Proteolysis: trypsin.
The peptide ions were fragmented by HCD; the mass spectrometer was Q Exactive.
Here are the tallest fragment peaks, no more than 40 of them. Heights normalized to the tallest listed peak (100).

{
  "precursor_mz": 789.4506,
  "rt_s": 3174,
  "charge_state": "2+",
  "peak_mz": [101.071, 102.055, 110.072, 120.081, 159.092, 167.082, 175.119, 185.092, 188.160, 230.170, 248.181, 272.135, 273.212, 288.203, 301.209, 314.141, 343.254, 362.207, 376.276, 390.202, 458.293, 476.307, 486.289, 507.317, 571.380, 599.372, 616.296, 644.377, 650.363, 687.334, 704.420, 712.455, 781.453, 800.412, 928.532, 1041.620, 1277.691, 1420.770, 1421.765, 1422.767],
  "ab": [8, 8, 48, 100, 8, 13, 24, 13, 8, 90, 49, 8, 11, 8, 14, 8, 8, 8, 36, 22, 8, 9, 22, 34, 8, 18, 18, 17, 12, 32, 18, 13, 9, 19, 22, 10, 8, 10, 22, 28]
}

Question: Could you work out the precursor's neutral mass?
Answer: Using (m/z − 1.00728) × 2, the mass is 1576.887 Da.

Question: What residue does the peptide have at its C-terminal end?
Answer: That is arginine (R).

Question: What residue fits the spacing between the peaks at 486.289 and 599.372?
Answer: Taking the difference yields 113.083, in agreement with leucine or isoleucine (L/I), residue mass 113.084.

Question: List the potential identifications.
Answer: [TMT6plex]-AGQLLSELFTNR, 0.95

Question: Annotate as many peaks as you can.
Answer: 101.07 Imm-Q | 102.06 Imm-E | 120.08 Imm-F | 175.12 y(1) | 230.17 intact tag | 272.14 y(2)-NH3 | 273.21 a(1) | 301.21 b(1) | 362.21 internal LFT | 390.20 internal ELF | 458.29 a(3) | 486.29 b(3) | 571.38 a(4) | 599.37 b(4) | 650.36 y(5) | 712.46 b(5) | 928.53 b(7) | 1041.62 b(8) | 1277.69 y(11)

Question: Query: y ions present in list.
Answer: y1, y5 and y11.